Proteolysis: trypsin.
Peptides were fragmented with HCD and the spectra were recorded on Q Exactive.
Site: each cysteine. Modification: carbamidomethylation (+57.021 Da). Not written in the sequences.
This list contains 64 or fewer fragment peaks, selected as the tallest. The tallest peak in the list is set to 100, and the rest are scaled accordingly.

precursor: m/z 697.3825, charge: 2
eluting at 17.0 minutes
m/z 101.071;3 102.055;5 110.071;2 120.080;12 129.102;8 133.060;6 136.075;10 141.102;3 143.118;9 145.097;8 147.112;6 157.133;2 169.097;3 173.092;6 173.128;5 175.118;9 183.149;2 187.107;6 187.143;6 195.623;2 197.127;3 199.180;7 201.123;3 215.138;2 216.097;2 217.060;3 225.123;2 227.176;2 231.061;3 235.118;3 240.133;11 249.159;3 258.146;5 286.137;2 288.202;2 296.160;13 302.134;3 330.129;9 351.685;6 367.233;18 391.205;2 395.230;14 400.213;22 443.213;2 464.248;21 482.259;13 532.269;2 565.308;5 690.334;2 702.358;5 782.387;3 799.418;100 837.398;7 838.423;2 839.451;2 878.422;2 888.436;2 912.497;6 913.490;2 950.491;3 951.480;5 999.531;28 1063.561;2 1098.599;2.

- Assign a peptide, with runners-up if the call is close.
  [Gln->pyro-Glu]-QIAVSIPHYNLR
Probability correct: 99%

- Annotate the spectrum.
  101.071 -> Imm-Q | 110.071 -> Imm-H | 136.075 -> Imm-Y | 169.097 -> internal VS-H2O | 173.128 -> internal SI-CO | 175.118 -> y1 | 187.107 -> internal VS | 197.127 -> a2 | 201.123 -> internal SI | 225.123 -> b2 | 235.118 -> internal PH | 240.133 -> internal AVS-H2O | 258.146 -> internal AVS | 288.202 -> y2 | 296.160 -> b3 | 367.233 -> a4 | 395.230 -> b4 | 400.213 -> y6++ | 464.248 -> b5-H2O | 482.259 -> b5 | 565.308 -> y4 | 782.387 -> y6-NH3 | 799.418 -> y6 | 912.497 -> y7 | 999.531 -> y8 | 1098.599 -> y9

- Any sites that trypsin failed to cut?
  None present.